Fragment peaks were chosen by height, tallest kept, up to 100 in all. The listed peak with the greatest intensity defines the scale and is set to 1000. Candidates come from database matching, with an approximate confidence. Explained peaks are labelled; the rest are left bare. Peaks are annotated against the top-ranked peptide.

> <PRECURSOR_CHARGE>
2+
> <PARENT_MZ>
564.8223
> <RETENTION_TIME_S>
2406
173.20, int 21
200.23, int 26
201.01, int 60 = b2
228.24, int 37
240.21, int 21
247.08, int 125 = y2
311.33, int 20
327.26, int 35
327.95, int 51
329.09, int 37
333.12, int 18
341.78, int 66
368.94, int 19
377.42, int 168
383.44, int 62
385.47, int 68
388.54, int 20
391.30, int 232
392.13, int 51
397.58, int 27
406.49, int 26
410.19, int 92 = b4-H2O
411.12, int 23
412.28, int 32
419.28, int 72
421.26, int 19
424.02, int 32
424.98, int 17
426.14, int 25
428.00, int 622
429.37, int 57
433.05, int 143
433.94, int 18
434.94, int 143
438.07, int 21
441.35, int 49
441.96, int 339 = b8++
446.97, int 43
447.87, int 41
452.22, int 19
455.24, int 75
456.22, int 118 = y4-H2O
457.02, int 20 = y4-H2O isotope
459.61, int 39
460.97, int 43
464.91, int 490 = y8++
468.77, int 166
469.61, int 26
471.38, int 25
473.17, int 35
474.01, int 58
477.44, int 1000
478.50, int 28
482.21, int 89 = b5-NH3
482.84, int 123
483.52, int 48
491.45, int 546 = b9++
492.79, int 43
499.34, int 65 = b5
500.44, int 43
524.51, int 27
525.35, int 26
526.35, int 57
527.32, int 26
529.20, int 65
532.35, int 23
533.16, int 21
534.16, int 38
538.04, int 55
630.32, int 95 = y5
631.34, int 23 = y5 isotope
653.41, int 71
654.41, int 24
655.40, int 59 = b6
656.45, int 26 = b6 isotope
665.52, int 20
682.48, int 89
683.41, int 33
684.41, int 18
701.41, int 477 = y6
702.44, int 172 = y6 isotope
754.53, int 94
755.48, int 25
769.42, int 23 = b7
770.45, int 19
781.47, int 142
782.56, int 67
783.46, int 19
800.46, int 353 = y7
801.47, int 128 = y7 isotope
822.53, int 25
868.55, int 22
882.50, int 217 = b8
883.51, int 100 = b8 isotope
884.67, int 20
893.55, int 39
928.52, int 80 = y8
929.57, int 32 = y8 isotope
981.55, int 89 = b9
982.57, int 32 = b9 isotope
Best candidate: AEKVARNIVE (0.99)
Theoretical neutral mass: 1127.6299 Da | Precursor error: +0.2 ppm | Matched intensity: 43% | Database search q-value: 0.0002 | Protein: V-type proton ATPase subunit G (vma10, O74174) | Residues: 15-24 | Taxon: Schizosaccharomyces pombe | Precursor neutral mass: 1127.630 Da

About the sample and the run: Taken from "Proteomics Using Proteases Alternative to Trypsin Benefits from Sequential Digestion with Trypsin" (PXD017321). Sample organism: Schizosaccharomyces pombe OY26. Sample details: strain: oy26; material: whole cell lysate; extract: in-gel digest with GluC. The enzyme used for digestion was Glu-C. Fragment spectra were generated by CID and measured on LTQ Orbitrap Elite. Fragment tolerance: 0.5 m/z.